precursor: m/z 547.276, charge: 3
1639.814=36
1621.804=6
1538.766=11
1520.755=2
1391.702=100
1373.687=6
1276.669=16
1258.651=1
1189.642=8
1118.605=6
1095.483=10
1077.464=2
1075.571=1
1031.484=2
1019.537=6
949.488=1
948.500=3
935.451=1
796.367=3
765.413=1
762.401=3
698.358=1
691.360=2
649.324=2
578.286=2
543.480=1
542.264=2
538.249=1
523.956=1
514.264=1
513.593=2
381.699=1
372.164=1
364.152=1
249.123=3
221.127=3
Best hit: TFDSAVAK(cm)ALEHHR (0.75); something else (0.25)
Observed mass: 1638.806 Da
Assigned peaks:
a2: 221.127
b2: 249.123
b3: 364.152
y6++: 381.699
y13+++: 513.593
y5: 691.360
y6: 762.401
y7: 948.500
y8: 1019.537
y9: 1118.605
y10: 1189.642
y11-H2O: 1258.651
y11: 1276.669
y12-H2O: 1373.687
y12: 1391.702
y13-H2O: 1520.755
y13: 1538.766
p: 1639.814

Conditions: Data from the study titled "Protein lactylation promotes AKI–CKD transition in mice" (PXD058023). The sample was taken from Mus musculus. Recorded for this sample: material: kidney. The peptides result from digestion with trypsin. Source instrument: timsTOF Pro. Where isotope peaks gave a fragment's charge, it was converted to its singly charged m/z.